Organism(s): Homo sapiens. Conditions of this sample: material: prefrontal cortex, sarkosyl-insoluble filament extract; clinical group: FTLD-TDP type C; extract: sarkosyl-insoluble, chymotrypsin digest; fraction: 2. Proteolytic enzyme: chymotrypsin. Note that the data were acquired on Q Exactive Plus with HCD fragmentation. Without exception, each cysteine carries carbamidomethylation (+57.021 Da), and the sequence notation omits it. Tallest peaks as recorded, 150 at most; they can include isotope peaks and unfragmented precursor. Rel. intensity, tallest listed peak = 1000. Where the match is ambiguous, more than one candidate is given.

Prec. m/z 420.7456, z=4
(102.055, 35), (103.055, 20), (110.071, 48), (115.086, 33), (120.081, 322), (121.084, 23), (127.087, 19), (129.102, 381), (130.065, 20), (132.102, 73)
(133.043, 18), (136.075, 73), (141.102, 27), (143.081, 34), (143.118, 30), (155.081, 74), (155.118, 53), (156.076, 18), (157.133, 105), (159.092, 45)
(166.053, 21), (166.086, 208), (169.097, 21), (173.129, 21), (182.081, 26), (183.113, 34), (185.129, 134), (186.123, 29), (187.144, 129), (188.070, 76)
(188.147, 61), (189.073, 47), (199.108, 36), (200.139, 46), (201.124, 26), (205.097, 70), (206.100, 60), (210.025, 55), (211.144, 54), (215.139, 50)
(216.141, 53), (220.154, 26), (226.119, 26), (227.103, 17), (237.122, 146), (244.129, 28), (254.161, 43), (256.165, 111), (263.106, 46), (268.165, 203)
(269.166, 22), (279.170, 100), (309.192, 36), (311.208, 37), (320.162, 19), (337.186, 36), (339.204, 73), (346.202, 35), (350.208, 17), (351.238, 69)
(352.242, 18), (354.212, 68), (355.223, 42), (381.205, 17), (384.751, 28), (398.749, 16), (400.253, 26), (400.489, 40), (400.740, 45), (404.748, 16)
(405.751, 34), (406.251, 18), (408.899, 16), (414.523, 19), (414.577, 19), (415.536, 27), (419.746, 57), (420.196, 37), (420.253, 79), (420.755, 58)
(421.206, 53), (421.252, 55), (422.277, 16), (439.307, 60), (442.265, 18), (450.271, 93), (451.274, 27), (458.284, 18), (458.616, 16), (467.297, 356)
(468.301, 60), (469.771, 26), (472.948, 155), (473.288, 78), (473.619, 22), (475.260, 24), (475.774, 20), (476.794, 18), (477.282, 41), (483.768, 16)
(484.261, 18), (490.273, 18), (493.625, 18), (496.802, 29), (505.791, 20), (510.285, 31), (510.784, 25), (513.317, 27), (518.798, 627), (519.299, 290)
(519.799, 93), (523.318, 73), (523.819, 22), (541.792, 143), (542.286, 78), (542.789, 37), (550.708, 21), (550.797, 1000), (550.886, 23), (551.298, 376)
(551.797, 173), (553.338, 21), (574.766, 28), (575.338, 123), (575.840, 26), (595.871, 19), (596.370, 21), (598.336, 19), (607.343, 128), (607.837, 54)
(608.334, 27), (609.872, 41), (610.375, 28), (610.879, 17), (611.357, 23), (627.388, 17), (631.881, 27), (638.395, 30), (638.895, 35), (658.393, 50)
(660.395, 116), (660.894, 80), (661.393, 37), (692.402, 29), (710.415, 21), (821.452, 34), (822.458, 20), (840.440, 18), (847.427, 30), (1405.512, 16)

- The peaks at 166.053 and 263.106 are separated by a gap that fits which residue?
  The peaks are 97.053 apart, matching proline (P) with residue mass 97.053.

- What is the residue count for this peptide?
  Peptide length = 15 residues.

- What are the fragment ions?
  166.053	y1
263.106	y2
847.427	y7
550.797	y9++
607.343	y10++
692.402	y12++
200.139	b2
354.212	b4
467.297	b5
473.288	b13+++
199.108	y2-CH4SO
518.798	y9-CH4SO++
541.792	y9-H2O++
542.286	y9-NH3++
575.338	y10-CH4SO++
598.336	y10-H2O++
660.395	y12-CH4SO++
183.113	b2-NH3
337.186	b4-NH3
169.097	b4-NH3++
450.271	b5-NH3
404.748	prec-CH4SO++++
226.119	int(APG)
268.165	int(PGI)
339.204	int(APGI)
102.055	immonium E
269.166	int(PGI) 13C
451.274	b5-NH3 13C
468.301	b5 13C
473.619	b13+++ 13C
519.299	y9-CH4SO++ 13C
519.799	y9-CH4SO++ 13C2
542.789	y9-NH3++ 13C
551.298	y9++ 13C
551.797	y9++ 13C2
575.840	y10-CH4SO++ 13C
660.894	y12-CH4SO++ 13C
661.393	y12-CH4SO++ 13C2

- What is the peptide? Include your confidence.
  KAPGIIPRISVREPM(+15.99)
Estimated probability: 0.99

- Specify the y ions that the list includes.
  y1, y2, y7, y9, y10 and y12.